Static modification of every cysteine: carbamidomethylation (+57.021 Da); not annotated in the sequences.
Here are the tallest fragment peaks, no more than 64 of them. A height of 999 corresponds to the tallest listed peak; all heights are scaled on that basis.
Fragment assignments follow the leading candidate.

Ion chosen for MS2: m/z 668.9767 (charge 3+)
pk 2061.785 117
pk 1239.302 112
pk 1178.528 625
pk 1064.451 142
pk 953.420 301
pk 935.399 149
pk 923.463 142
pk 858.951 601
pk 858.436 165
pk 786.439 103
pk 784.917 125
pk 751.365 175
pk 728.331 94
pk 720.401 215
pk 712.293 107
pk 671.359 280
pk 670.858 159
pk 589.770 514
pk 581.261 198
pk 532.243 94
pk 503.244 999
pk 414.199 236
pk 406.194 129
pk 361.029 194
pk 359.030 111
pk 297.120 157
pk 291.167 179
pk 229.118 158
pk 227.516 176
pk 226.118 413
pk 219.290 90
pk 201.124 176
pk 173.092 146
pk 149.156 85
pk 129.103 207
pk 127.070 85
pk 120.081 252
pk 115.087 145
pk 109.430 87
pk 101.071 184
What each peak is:
| m/z | ion |
|---|---|
| 503.244 | y5 |
| 1178.528 | y11 |
| 589.770 | y11 2+ |
| 226.118 | int(PQ) |
| 953.420 | y9 |
| 120.081 | imm F |
| 414.199 | int(PSTQ) |
| 129.103 | y1-H2O |
| 581.261 | y11-NH3 2+ |
| 101.071 | imm Q |
| 291.167 | y3 |
| 751.365 | y7 |
| 297.120 | b3-H2O |
| 935.399 | y9-H2O |
| 173.092 | a2 |
| 1064.451 | y10-NH3 |
| 406.194 | y4 |
| 728.331 | b7 |
| 532.243 | y10-H2O 2+ |
Candidates: {"EANPSTQVPQSDTFPN(+0.98)GSK": "90%"}
Molecular formula: C84H129N23O34
Precursor mass error: +0.5 ppm
Matched intensity: 60%
Cleavages seen: 7 of 18
Protein match: External NADH-ubiquinone oxidoreductase 1, mitochondrial (NDE1, P40215)
Residues whose order the peaks leave open: E1-Q7, P9-Q10, S11-D12, T13-F14, G17-K19

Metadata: Sample source (organism): Saccharomyces cerevisiae. Conditions of this sample: material: mitochondria. The peptides come from proteins digested with trypsin. MS instrument: Orbitrap Exploris 480.